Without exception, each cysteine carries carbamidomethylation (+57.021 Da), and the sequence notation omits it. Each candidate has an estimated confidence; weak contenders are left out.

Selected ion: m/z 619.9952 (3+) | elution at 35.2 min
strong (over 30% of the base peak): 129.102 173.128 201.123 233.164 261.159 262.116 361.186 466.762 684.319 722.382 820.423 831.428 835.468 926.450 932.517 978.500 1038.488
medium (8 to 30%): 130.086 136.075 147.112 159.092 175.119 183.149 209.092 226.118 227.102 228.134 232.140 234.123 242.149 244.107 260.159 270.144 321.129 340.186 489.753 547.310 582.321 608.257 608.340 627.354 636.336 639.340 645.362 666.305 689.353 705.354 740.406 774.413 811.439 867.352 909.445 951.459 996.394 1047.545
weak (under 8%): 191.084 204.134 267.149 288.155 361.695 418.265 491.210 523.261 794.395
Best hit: NKPELGTADPLNNFTVK (confidence 0.99)
PTMs: none | Molecular formula: C82H132N22O27 | Calculated mass: 1856.9632 Da | Precursor error: +0.3 ppm | Share of listed intensity explained: 37% | Bonds covered: 9 of 16 | Source protein: non-specific serine/threonine protein kinase (NEZAVI_LOCUS712, A0A9P0GX32) | Neutral mass: 1856.964 Da | Residues the ladder does not order: N1-L5, N13-V16
Identified fragments: y8 932.517, y6 722.382, y8^2+ 466.762, y1-H2O 129.102, b9 926.450, y7 835.468, y1 147.112, b2-NH3 226.118, y9 1047.545, y5 608.340, b8 811.439, b7 740.406, b9-NH3 909.445, y6-NH3 705.354, y1-NH3 130.086, b5 582.321, int PEL 340.186, b6 639.340, b8-NH3 794.395, y6^2+ 361.695

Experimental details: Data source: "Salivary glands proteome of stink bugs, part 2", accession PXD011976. Organism(s): Nezara viridula. The enzyme used for digestion was trypsin. Which instrument? Q Exactive Plus.